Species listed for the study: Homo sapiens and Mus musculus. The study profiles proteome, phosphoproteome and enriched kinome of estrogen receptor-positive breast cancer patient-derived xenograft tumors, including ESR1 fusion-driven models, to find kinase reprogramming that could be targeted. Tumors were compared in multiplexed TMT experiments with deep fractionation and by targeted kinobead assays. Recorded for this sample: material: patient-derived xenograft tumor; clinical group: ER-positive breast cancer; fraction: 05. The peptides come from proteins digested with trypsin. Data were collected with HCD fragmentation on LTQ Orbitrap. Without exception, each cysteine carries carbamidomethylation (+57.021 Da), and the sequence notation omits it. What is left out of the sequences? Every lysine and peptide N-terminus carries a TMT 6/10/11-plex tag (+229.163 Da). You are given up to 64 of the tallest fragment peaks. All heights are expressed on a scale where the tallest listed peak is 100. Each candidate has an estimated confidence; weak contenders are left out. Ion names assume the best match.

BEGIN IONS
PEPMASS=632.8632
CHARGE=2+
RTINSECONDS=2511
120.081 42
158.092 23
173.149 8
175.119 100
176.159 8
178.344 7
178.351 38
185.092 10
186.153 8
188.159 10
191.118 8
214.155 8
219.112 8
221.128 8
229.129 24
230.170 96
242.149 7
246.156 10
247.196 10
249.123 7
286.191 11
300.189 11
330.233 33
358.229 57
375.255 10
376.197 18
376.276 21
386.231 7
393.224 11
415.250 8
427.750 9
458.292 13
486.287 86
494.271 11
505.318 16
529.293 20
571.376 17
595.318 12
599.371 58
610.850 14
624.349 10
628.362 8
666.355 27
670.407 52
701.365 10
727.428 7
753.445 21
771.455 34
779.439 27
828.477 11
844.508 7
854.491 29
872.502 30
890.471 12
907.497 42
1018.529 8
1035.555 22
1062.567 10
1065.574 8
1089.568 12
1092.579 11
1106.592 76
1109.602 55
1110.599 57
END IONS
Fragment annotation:
* 120.081 = imm(F)
* 158.092 = y1-NH3
* 175.119 = y1
* 191.118 = internal-FA-CO
* 214.155 = internal-QI-CO
* 219.112 = internal-FA
* 221.128 = internal-TF-CO
* 229.129 = y2-NH3
* 230.170 = cleaved tag
* 242.149 = internal-QI
* 246.156 = y2
* 249.123 = internal-TF
* 330.233 = a1
* 358.229 = b1
* 376.197 = y3-NH3
* 393.224 = y3
* 458.292 = a2
* 486.287 = b2
* 494.271 = y4
* 571.376 = a3
* 595.318 = y5
* 599.371 = b3
* 624.349 = parent-NH3^2
* 666.355 = y6
* 670.407 = b4
* 753.445 = b5-H2O
* 771.455 = b5
* 779.439 = y7
* 844.508 = a6
* 854.491 = b6-H2O
* 872.502 = b6
* 890.471 = y8-NH3
* 907.497 = y8
Assignment: QQIATTFAR [99%]
Modifications: only the fixed ones; Calculated mass: 1263.7138 Da; Error: -1.6 ppm; Explained intensity: 65%; Bond coverage: 8 of 8; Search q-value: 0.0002; Protein: Mitofusin-1 (MFN1, Q8IWA4); Residues: 671-679; Protein's organism: Homo sapiens; Measured neutral mass: 1263.712 Da; Order not fixed by the main ion series: none